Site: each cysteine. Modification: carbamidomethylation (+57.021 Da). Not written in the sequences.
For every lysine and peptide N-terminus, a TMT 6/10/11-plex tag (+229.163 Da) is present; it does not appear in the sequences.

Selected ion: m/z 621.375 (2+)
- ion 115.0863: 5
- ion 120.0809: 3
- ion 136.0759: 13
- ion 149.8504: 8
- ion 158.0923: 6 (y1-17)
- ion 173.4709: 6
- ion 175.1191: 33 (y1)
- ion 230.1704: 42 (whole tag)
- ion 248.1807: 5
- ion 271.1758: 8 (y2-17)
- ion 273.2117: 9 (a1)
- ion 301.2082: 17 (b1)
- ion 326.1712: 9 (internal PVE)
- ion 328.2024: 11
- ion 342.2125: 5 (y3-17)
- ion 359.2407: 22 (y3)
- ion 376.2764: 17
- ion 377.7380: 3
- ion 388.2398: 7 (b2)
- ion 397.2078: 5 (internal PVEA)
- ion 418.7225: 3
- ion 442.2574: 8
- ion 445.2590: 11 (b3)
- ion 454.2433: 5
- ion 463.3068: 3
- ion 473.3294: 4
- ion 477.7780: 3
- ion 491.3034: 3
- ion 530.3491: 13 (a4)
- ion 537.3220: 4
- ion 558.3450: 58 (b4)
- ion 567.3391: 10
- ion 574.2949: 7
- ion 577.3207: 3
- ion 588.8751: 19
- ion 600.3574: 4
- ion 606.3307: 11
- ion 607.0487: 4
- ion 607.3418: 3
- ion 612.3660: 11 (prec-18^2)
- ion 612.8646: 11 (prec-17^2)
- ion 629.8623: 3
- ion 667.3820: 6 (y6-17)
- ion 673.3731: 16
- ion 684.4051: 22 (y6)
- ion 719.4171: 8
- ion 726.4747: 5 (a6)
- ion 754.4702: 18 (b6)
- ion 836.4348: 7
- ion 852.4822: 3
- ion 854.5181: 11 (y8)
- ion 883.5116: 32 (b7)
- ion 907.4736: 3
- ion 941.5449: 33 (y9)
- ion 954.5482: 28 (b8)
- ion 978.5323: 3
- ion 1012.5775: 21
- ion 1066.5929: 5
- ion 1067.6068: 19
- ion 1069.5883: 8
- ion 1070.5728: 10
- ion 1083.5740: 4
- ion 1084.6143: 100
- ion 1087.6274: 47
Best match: ASGLPVEALR
Confidence: secure, 99%
Modifications: only the fixed ones; Chemical formula: C52[13C]4H97N14[15N]O16; Calculated monoisotopic mass: 1240.7342 Da; Explained intensity: 50%; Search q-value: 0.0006; Organism: Chlamydomonas reinhardtii; Measured neutral mass: 1240.735 Da

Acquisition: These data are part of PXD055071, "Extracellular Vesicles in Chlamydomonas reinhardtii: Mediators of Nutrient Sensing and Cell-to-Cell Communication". Species: Chlamydomonas reinhardtii. The study examines extracellular vesicles released by the green microalga Chlamydomonas reinhardtii at different growth stages and under nitrogen depletion. EV proteomes were compared across logarithmic growth, nitrogen depletion and plateau (stationary) stage cultures, each in triplicate. Cells grown in TAP or nitrogen-free TAP under continuous light at 25 °C; extracellular vesicles isolated from culture medium and proteins analysed by LC-MS/MS on an Orbitrap Fusion. Sample details: material: extracellular vesicles from culture medium. Proteolysis was carried out with trypsin. The measurements used Orbitrap Fusion as the mass spectrometer and HCD for fragmentation.